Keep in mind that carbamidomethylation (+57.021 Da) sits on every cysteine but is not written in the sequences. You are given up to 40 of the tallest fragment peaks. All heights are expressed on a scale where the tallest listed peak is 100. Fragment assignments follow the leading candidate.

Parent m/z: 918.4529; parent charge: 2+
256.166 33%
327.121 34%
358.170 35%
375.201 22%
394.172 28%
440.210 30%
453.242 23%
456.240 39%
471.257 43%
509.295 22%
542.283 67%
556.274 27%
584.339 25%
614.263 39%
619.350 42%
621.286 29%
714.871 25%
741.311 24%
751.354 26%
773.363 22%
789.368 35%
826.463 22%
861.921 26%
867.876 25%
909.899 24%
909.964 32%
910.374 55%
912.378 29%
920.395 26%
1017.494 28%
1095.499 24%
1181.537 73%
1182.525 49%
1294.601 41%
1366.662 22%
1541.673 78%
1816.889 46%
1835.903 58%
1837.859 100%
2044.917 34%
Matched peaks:
y3 +SCK	394.17
y7	910.37
y10 +SAL	1181.54
y11 +I	1294.60
y16(2+)	861.92
b3 +IAA	256.17
b5 +SQ	471.26
b6 +A	542.28
b5-18	453.24
prec	1835.90
int(AASQ)	358.17
Candidate peptides:
#1 IAASQAISALCENLSCK: probable
Elemental formula: C75H130N22O27S2; Monoisotopic mass: 1834.8917 Da; Precursor mass error: -0.3 ppm; Intensity explained: 33%; Backbone bonds with an ion: 7 of 16; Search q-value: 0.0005; Source protein: Armadillo repeat-containing protein 3 (Armc3, A2AU72); Protein positions: 334-350; Taxon: Mus musculus; Measured neutral mass: 1834.891 Da; Residues the ladder does not order: S4-Q5, S8-L10, C11-L14, S15-K17

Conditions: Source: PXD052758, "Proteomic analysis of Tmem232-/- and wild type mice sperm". Sample origin: Mus musculus. The protease used was trypsin. The instrument in this experiment was timsTOF Pro. Processing: isotope clusters collapsed and converted to charge 1; other peaks left as measured.